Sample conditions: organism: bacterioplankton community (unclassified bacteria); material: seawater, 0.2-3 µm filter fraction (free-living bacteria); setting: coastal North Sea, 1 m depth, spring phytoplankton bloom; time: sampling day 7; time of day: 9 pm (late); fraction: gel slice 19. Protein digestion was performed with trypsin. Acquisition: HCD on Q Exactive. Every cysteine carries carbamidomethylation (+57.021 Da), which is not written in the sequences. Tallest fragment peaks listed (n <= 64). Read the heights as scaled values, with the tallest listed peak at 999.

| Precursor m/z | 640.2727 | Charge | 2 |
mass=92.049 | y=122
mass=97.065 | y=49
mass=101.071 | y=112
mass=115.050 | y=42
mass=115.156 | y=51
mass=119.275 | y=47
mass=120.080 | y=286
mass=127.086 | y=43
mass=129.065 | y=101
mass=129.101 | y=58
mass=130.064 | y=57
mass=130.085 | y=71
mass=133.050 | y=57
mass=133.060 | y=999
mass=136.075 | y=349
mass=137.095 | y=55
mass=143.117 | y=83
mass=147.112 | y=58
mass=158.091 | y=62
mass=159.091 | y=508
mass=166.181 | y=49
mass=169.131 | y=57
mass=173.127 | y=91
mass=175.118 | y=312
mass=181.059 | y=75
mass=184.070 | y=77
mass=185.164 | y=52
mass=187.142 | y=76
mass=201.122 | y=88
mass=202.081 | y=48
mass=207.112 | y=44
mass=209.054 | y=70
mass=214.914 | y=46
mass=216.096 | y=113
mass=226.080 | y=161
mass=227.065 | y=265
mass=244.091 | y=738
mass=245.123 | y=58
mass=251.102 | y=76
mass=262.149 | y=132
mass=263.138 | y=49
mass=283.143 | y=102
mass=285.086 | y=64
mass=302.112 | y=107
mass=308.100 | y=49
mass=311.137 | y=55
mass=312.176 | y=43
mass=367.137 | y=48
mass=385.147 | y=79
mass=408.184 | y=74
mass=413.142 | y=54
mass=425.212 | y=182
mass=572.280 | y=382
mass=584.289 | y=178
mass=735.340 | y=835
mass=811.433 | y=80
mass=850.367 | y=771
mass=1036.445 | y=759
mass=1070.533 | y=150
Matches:
- DQWDYFYSR (prob. 99%)
Mods: none; Chemical formula: C60H74N14O18; Theoretical neutral mass: 1278.5306 Da; Precursor error: +0.2 ppm; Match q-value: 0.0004
Peak labels: y1 (175.12); y2 (262.15); y3 (425.21); y4 (572.28); y5 (735.34); y6 (850.37); y7 (1036.45); b2 (244.09); y1-NH3 (158.09); y2-NH3 (245.12); y3-NH3 (408.18); b2-H2O (226.08); b2-NH3 (227.07); b3-NH3 (413.14); a2 (216.10); YS internal (251.10); YF-CO internal (283.14); WD internal (302.11); YF internal (311.14); imm(Q) (101.07); imm(F) (120.08); imm(Y) (136.08); imm(W) (159.09)